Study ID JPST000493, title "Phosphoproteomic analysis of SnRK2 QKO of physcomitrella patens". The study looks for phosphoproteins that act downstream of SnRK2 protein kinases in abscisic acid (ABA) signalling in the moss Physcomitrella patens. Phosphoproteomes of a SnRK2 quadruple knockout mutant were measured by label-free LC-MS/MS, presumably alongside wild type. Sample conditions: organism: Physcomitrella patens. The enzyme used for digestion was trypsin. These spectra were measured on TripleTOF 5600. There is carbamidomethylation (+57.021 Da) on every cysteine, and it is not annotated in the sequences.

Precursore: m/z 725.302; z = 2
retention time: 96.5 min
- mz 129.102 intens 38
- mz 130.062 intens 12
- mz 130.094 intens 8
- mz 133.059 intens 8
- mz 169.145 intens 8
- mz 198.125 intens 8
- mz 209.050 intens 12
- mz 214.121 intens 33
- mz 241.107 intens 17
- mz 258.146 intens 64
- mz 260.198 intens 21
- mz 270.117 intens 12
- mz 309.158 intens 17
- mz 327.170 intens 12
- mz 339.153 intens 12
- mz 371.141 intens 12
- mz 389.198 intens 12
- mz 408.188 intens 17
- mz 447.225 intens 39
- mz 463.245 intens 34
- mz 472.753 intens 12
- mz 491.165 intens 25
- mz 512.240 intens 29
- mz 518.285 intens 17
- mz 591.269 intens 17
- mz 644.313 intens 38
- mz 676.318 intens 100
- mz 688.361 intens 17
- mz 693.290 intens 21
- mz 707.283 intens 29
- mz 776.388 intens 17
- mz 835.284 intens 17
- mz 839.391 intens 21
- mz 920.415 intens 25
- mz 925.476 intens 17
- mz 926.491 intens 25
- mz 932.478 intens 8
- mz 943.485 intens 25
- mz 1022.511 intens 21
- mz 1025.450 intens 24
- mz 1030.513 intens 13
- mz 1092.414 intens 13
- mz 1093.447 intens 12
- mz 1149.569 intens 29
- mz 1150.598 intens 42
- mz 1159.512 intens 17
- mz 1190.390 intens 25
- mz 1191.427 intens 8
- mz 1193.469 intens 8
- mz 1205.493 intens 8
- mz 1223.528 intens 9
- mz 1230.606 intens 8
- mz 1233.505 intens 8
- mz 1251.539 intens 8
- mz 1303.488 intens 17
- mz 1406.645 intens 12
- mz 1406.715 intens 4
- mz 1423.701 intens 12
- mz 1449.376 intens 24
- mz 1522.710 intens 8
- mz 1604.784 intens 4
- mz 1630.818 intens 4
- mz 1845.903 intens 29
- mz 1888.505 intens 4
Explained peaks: y2 (260.198); y4 (518.285); y7 (839.391); y8 (1025.450); b2 (258.146); b9 (1190.390); b10 (1303.488); y1-H2O (129.102); y10-H3PO4 (1223.528); b3-H3PO4 (327.170); b9-H3PO4 (1092.414); b10-H3PO4 (1205.493); parent-H3PO4++ (676.318)
Proposed peptide: KES(+79.97)WSSM(+15.99)EEIK
Reliability: 98%
Close rivals: -
Mods: phosphorylation on S3 and oxidation on M7
Molecular formula: C58H93N14O25PS
Explained intensity: 30%
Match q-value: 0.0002
Observed mass: 1448.589 Da